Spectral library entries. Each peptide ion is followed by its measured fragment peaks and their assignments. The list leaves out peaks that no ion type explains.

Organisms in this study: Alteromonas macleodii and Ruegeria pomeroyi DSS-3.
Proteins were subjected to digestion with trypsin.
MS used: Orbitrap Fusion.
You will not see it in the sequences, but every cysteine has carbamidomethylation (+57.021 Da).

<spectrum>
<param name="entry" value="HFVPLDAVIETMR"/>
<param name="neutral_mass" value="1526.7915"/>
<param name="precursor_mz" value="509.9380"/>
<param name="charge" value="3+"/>
<mass>158.093 159.077 171.113 175.119 187.071 215.139 241.131 243.134 257.140 285.134 289.133 300.156 306.160 325.170 326.170 344.181 355.187 366.192 384.202 390.181 397.209 407.207 425.241 481.259 518.238 536.249 594.340 632.308 649.333 709.365 748.395 752.408 780.402 819.438 879.467 934.463</mass>
<abundance>7 2 2 28 2 8 6 9 7 32 9 2 7 4 16 4 2 37 51 6 5 35 2 5 9 62 7 2 100 39 13 6 42 7 9 5</abundance>
<ion>"y1-NH3" "internal-DA-CO" "internal-AV" "y1" "internal-DA" "internal-IE-CO" "b4++" "internal-IE" "a2" "b2" "y2-NH3" "internal-LDA" "y2" "y5++" "internal-PLD" "internal-IET" "b6++" "b3-H2O" "b3" "y3-NH3" "internal-PLDA" "y3" "internal-VPLD" "b4" "y4-H2O" "y4" "b5" "y5-NH3" "y5" "b6" "y6" "a7" "b7" "y7" "b8" "y8"</ion>
</spectrum>
Confidence: confident, 99%